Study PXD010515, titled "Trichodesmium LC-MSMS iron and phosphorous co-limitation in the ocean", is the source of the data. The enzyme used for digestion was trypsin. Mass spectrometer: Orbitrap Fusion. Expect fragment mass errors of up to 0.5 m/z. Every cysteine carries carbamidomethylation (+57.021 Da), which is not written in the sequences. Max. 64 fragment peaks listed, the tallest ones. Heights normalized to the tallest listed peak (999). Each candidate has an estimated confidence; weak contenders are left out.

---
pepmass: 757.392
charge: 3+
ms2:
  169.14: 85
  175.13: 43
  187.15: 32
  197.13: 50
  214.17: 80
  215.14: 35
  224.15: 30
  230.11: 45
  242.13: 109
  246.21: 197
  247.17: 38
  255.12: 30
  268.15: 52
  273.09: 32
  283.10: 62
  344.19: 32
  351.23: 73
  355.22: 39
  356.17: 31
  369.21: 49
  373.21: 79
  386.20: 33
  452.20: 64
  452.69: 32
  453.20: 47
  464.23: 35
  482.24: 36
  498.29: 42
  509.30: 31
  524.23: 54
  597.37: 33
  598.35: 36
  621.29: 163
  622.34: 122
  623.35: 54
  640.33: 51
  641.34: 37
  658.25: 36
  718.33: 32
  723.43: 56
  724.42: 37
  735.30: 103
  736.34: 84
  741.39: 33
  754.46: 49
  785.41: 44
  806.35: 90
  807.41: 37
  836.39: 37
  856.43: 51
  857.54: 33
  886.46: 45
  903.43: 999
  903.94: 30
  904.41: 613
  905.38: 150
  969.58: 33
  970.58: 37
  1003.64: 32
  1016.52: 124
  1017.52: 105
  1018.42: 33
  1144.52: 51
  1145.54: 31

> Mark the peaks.
- 175.13: y1+
- 214.17: a2+
- 224.15: b2-H2O+
- 242.13: b2+
- 246.21: y2+
- 355.22: b3-H2O+
- 373.21: b3+
- 621.29: y5+
- 640.33: b6+
- 718.33: y6-NH3+
- 723.43: b7-H2O+
- 735.30: y6+
- 741.39: b7+
- 806.35: y7+
- 807.41: y7+ isotope
- 903.43: y8+
- 1016.52: y9+
- 1144.52: y10+
- 1145.54: y10+ isotope

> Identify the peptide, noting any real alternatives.
QLMPAVTIGNTQIPANPYDAR (confident, 99%)